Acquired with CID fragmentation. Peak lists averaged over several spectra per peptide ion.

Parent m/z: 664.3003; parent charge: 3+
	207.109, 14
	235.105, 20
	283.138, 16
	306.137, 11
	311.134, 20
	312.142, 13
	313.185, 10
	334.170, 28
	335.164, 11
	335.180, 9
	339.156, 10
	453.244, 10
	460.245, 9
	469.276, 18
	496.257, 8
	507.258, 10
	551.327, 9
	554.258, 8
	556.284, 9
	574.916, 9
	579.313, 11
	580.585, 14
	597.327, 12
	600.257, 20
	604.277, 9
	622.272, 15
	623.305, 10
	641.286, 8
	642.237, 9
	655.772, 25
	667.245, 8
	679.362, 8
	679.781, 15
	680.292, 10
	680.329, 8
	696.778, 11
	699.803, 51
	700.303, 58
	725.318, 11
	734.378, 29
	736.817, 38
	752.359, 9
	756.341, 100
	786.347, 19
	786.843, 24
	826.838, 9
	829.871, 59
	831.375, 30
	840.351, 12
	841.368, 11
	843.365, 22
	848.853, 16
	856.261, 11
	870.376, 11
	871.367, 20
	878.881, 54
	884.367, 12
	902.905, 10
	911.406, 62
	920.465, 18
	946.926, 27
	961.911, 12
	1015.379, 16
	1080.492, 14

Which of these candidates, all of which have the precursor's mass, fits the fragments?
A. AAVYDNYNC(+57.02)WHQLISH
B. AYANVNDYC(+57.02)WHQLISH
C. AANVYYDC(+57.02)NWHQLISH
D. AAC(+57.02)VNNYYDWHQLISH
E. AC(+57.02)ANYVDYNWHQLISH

B

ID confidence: 0.99
Identified fragments:
207.109  a2
235.105  b2
306.137  b3
469.276  y4
579.313  y5-H2O
597.327  y5
622.272  y9^2
679.781  y10^2
680.292  y10^2 iso1
734.378  y6
736.817  y11^2
786.347  y12^2
786.843  y12^2 iso1
843.365  y13^2
870.376  y14-NH3^2
878.881  y14^2
911.406  b8
920.465  y7
1080.492  y8